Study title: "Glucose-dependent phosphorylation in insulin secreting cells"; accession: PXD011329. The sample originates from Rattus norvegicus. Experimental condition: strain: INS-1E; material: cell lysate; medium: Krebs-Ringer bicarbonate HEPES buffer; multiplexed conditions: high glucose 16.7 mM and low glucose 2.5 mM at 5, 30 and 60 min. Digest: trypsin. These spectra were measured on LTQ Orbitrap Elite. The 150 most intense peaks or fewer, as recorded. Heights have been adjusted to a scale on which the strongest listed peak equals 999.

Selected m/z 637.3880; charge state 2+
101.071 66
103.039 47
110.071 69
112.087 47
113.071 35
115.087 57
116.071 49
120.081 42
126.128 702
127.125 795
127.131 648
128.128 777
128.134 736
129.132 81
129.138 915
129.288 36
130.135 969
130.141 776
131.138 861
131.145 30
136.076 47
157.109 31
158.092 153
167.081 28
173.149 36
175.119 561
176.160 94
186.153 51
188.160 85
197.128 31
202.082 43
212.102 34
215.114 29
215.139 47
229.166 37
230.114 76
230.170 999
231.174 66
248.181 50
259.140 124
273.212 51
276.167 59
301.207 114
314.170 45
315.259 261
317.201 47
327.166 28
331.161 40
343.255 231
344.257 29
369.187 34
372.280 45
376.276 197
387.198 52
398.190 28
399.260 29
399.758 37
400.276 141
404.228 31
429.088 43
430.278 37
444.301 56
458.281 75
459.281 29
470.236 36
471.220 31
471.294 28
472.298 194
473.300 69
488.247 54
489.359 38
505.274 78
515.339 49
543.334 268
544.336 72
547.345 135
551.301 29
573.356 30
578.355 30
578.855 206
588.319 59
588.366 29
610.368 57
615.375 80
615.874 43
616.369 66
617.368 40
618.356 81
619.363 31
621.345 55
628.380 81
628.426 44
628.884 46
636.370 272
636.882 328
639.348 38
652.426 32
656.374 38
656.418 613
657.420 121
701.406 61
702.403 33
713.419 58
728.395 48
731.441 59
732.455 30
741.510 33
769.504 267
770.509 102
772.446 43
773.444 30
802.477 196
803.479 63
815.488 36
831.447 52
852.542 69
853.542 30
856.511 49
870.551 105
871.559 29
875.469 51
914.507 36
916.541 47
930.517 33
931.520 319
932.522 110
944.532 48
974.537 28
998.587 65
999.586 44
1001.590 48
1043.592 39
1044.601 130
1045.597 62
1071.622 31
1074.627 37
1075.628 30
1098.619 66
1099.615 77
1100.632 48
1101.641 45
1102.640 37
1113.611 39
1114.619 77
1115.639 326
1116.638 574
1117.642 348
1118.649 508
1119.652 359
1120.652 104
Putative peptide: [TMT6plex]-LEALITQTR
Estimated probability: 0.99
Other possibilities: nothing close
PTMs: a TMT 6/10/11-plex tag on the N-terminus
Elemental formula: C53[13C]4H101N14[15N]O17
Calculated mass: 1272.7604 Da
Error: +0.8 ppm
Explained intensity: 64%
Backbone bonds with an ion: 8 of 8
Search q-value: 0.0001
Protein match: Signal recognition particle subunit SRP68 (Srp68, A0A8I6G2B2)
Residues: 345-353
Species: Rattus norvegicus
Neutral mass: 1272.761 Da
Fragment ions: {"175.119": "y1", "276.167": "y2", "404.228": "y3", "505.274": "y4", "618.356": "y5", "731.441": "y6", "802.477": "y7", "931.520": "y8", "343.255": "b1", "472.298": "b2", "543.334": "b3", "656.418": "b4", "769.504": "b5", "870.551": "b6", "157.109": "y1-H2O", "158.092": "y1-NH3", "259.140": "y2-NH3", "387.198": "y3-NH3", "488.247": "y4-NH3", "852.542": "b6-H2O", "315.259": "a1", "444.301": "a2", "515.339": "a3", "628.426": "a4", "741.510": "a5", "628.380": "prec-H2O^2", "314.170": "EAL internal", "331.161": "TQT internal", "399.260": "ALIT internal", "101.071": "imm(Q)", "112.087": "imm(R-NH3)", "230.170": "tag ion", "126.128": "tag reporter", "127.125": "tag reporter", "127.131": "tag reporter", "128.128": "tag reporter", "128.134": "tag reporter", "129.132": "tag reporter", "129.138": "tag reporter", "130.135": "tag reporter", "130.141": "tag reporter", "131.138": "tag reporter", "131.145": "tag reporter", "231.174": "tag ion iso1", "344.257": "b1 iso1", "473.300": "b2 iso1", "544.336": "b3 iso1", "619.363": "y5 iso1", "628.884": "prec-H2O^2 iso1", "657.420": "b4 iso1", "770.509": "b5 iso1", "803.479": "y7 iso1", "853.542": "b6-H2O iso1", "871.559": "b6 iso1", "932.522": "y8 iso1"}